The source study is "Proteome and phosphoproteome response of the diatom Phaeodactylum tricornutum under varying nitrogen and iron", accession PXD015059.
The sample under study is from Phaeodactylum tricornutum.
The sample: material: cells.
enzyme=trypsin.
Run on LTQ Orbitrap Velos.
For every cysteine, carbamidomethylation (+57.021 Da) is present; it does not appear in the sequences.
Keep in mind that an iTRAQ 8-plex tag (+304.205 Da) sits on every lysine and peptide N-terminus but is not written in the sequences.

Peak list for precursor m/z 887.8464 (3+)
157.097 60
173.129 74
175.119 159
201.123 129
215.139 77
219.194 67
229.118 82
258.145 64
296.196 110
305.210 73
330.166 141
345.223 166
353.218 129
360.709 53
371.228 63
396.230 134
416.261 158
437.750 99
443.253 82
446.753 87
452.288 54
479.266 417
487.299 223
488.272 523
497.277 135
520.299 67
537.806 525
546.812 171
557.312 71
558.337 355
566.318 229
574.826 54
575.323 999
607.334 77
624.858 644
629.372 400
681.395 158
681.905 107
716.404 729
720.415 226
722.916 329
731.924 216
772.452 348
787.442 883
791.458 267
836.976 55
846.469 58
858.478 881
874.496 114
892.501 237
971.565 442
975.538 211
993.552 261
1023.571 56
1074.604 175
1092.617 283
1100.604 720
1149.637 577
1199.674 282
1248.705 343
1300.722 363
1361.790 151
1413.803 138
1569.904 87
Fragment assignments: 175.119 = y1, 345.223 = y3, 416.261 = y4, 487.299 = y5, 558.337 = y6, 629.372 = y7, 716.404 = y8, 787.442 = y9, 858.478 = y10, 971.565 = y11, 1100.604 = y12, 1199.674 = y13, 1300.722 = y14, 1413.803 = y15, 1569.904 = y17, 520.299 = b3, 607.334 = b4, 720.415 = b5, 791.458 = b6, 892.501 = b7, 993.552 = b8, 1092.617 = b9, 1149.637 = b10, 1248.705 = b11, 1361.790 = b12, 874.496 = b7-H2O, 975.538 = b8-H2O, 1074.604 = b9-H2O, 157.097 = VG internal, 173.129 = SL-CO internal, 201.123 = SL internal, 215.139 = LT internal, 229.118 = VE internal, 258.145 = TVG internal, 330.166 = TVE internal, 371.228 = GVLT internal, 443.253 = LTVE internal, 305.210 = whole tag
Leading candidate: SGASLATTVGVLTVELAASAAAAGLR
Estimated confidence: almost certain, 99%
Lower-ranked matches: none found
Modifications: only the fixed ones; Precursor mass error: +5.9 ppm; Cleavages seen: 22 of 25; Protein: Uncharacterized protein (PTTT1_LOCUS41284, A0A8J9X5J3); Organism: Phaeodactylum tricornutum; Neutral mass: 2660.517 Da